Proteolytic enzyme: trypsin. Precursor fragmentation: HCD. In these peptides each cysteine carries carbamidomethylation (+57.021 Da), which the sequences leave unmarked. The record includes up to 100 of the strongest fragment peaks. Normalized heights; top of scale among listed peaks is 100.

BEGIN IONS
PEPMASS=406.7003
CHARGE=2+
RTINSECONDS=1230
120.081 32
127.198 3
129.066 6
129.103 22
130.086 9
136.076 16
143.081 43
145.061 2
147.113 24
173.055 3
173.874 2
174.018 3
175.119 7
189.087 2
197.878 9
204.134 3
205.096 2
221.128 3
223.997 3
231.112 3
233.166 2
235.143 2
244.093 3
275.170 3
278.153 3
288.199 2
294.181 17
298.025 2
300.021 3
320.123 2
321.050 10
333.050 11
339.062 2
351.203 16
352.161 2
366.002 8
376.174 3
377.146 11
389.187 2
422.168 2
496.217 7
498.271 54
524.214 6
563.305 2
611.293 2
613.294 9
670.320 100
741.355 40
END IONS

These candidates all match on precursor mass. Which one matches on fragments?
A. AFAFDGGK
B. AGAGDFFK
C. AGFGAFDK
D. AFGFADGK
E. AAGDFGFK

E fits best. Ion matches (b and y): 3 for A, 5 for B, 3 for C, 3 for D and 8 for E.

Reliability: 99%
Interpreted peaks:
imm(F) 120.08
internal AG 129.07
y_1-H2O 129.10
y_1-NH3 130.09
b_2 143.08
internal GD-CO 145.06
y_1 147.11
internal GD 173.06
internal FG 205.10
internal AGD 244.09
y_2 294.18
internal GDF 320.12
y_3 351.20
internal GDFG 377.15
y_4 498.27
y_5 613.29
y_6 670.32
y_7 741.36